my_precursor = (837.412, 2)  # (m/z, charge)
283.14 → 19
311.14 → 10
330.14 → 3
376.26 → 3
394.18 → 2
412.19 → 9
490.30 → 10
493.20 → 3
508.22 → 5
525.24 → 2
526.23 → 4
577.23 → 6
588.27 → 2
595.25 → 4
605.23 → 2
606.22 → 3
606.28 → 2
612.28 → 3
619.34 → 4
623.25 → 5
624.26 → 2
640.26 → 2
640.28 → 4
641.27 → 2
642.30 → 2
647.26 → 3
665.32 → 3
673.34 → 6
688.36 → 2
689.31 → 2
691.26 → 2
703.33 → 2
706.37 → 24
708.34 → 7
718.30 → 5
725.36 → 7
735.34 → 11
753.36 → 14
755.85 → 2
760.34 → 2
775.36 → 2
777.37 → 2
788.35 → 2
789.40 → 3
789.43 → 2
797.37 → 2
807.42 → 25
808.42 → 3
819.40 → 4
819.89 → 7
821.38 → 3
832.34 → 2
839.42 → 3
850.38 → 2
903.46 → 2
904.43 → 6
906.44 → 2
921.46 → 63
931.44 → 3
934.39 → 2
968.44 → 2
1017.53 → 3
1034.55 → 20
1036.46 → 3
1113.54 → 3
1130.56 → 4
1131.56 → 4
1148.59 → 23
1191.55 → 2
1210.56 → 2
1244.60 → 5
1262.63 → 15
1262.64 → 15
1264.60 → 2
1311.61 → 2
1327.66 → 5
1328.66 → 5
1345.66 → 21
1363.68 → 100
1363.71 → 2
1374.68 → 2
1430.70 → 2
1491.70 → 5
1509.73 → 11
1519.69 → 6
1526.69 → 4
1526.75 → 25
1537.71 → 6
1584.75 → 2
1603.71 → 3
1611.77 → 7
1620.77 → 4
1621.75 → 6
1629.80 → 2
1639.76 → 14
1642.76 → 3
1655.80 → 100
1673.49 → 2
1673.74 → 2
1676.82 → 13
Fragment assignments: 376.26 -> y(3), 490.30 -> y(4), 619.34 -> y(5), 706.37 -> y(6), 807.42 -> y(7), 921.46 -> y(8), 1034.55 -> y(9), 1148.59 -> y(10), 1262.63 -> y(11), 1363.68 -> y(12), 1526.75 -> y(13), 311.14 -> b(2), 412.19 -> b(3), 526.23 -> b(4), 640.28 -> b(5), 753.36 -> b(6), 968.44 -> b(8), 688.36 -> y(6)-H2O, 789.40 -> y(7)-H2O, 903.46 -> y(8)-H2O, 904.43 -> y(8)-NH3, 1017.53 -> y(9)-NH3, 1131.56 -> y(10)-NH3, 1345.66 -> y(12)-H2O, 673.34 -> y(12)-H2O++, 1509.73 -> y(13)-NH3, 394.18 -> b(3)-H2O, 508.22 -> b(4)-H2O, 623.25 -> b(5)-NH3, 850.38 -> b(7)-NH3, 755.85 -> b(13)-NH3++, 283.14 -> a(2), 612.28 -> a(5), 725.36 -> a(6), 330.14 -> int TNN, 493.20 -> int YTNN
Peptide call: FYTNNLNTSENTKK (confidence 99%)
Mods: none | Molecular formula: C72H112N20O26 | Matched intensity: 58% | Protein: T9SS C-terminal target domain-containing protein (D1632_09290, A0A3M7LDS2) | Residues: 450-463

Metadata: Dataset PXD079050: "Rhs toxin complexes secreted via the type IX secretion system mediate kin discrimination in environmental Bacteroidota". Organism: Chryseobacterium nematophagum. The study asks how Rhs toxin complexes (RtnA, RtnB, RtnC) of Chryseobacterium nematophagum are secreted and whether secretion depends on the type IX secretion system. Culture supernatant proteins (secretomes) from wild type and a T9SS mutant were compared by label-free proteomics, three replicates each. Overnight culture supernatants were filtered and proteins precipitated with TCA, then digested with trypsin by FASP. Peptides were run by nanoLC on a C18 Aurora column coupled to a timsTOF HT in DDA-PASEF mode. The peptides result from digestion with trypsin. Which instrument? timsTOF HT.